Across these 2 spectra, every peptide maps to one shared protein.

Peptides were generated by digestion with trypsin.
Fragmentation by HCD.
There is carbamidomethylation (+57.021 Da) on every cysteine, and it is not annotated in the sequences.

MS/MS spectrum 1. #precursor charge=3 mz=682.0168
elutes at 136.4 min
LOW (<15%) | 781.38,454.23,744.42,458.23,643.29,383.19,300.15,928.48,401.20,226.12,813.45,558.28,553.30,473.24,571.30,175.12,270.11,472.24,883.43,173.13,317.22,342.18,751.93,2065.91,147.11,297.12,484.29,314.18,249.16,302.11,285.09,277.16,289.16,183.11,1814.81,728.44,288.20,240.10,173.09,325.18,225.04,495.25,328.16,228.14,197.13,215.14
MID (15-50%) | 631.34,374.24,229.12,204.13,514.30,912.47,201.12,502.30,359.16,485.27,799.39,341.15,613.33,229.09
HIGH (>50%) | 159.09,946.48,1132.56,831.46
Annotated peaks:
147.11	y1 +K
204.13	y2 +G
317.22	y3 +L
374.24	y4 +G
502.30	y5 +Q
631.34	y6 +E
744.42	y7 +L
831.46	y8 +S
946.48	y9 +D
1132.56	y10 +W
229.12	b2 +LD
300.15	b3 +A
401.20	b4 +T
472.24	b5 +A
571.30	b6 +V
799.39	b9 +GGN
912.47	b10 +I
485.27	y5-NH3
613.33	y6-H2O
813.45	y8-H2O
928.48	y9-H2O
558.28	y10-NH3 2+
383.19	b4-H2O
454.23	b5-H2O
553.30	b6-H2O
781.38	b9-H2O
201.12	a2
173.09	int. AT
228.14	int. NI
229.09	int. GGN
302.11	int. WD
328.16	int. VGGN
342.18	int. GGNI
359.16	int. DATA
458.23	int. SLEQ
159.09	immonium W
Possible identities: {"LDATAVGGNIWDSLEQGLGK": "99%"}

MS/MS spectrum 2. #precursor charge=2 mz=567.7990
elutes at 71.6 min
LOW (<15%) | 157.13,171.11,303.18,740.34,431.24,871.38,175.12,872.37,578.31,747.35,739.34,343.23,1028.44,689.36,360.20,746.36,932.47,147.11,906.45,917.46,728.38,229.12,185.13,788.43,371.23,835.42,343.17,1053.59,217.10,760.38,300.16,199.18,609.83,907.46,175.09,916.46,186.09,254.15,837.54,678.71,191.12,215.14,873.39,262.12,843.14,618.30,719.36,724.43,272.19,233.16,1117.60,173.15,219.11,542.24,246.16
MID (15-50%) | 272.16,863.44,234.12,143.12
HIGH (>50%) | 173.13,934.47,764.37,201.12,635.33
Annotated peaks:
175.12	y1 +R
246.16	y2 +A
360.20	y3 +N
431.24	y4 +A
578.31	y5 +F
635.33	y6 +G
764.37	y7 +E
863.44	y8 +V
934.47	y9 +A
201.12	b2 +TV
272.16	b3 +A
371.23	b4 +V
343.17	y3-NH3
618.30	y6-NH3
746.36	y7-H2O
916.46	y9-H2O
254.15	b3-H2O
173.13	a2
343.23	a4
143.12	int. VA-CO
171.11	int. VA
186.09	int. AN
191.12	int. FA-CO
219.11	int. FA
229.12	int. VE
300.16	int. AVE
Possible identities: {"TVAVEGFANAR": "99%"}

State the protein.
Uncharacterized protein (B9G79_14770, A0A1Z3NBB9, Bdellovibrio bacteriovorus).

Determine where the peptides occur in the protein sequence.
LDATAVGGNIWDSLEQGLGK (53-72), TVAVEGFANAR (209-219).

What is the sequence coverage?
Residue count: 31 covered of 448 total (7%).